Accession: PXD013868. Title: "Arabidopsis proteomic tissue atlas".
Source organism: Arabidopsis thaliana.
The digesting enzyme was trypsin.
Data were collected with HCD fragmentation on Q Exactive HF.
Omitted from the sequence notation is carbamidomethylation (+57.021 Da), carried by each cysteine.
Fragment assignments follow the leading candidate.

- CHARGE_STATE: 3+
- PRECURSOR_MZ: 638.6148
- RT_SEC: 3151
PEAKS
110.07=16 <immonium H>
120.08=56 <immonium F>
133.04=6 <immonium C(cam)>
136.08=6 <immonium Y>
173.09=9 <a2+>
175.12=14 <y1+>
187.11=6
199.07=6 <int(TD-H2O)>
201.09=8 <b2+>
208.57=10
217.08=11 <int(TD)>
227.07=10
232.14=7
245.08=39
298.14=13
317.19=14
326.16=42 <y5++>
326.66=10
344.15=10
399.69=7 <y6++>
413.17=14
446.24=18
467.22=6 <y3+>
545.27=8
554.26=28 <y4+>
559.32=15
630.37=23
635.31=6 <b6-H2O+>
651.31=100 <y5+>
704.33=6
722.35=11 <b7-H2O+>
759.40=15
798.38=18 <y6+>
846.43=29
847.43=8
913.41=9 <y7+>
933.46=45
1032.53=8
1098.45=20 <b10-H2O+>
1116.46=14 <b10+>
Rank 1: EAITHTSCTDFPSYER
Confidence: good
Chemical formula: C81H120N22O30S
Monoisotopic mass: 1912.8261 Da
Share of listed intensity explained: 56%
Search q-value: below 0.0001
Order not shown by the fragments: E1-A2, I3-T9, Y14-E15